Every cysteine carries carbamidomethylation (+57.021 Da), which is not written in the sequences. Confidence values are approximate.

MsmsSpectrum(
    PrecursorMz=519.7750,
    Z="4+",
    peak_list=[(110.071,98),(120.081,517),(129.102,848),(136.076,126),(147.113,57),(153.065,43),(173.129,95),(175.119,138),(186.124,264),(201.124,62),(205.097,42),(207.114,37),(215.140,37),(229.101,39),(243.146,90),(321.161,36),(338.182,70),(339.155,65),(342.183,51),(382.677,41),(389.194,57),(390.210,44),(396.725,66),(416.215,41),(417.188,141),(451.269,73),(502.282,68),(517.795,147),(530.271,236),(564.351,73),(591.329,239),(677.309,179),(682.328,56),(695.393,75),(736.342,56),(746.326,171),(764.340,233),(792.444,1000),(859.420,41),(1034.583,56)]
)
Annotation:
- y1, 175.12
- y2, 338.18
- y3, 451.27
- y4, 564.35
- y5, 695.39
- y6, 792.44
- y6++, 396.73
- y9, 1034.58
- y9++, 517.80
- y10++, 591.33
- b4-H2O, 417.19
- b5-H2O, 530.27
- b6-H2O, 677.31
- b6-H2O++, 339.16
- b7-H2O, 764.34
- b7-H2O++, 382.68
- internal-SL-CO, 173.13
- internal-GK, 186.12
- internal-SL, 201.12
- internal-FG, 205.10
- internal-PM, 229.10
- internal-GGK, 243.15
- internal-PMI, 342.18
- immonium H, 110.07
- immonium F, 120.08
- immonium Y, 136.08
Possible peptides:
1) EPAHLM(+15.99)SLFGGKPMIIYR (prob. 90%)
Modified residues: oxidation on M6
Calculated monoisotopic mass: 2075.0696 Da
Mass error: +0.6 ppm
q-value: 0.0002
Organism: Bos taurus
Order not shown by the fragments: E1-L8, G10-K12

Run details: The sample was prepared from Homo sapiens. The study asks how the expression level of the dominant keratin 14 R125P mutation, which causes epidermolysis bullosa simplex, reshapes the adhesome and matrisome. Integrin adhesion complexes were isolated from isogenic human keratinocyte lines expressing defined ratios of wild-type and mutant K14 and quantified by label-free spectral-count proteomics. Experimental condition: material: integrin adhesion complexes from keratinocytes; time: 72 h culture; extract: DTBP-crosslinked integrin adhesion complex isolation, in-gel trypsin digestion. The protease used was trypsin. Instrument | Q Exactive HF.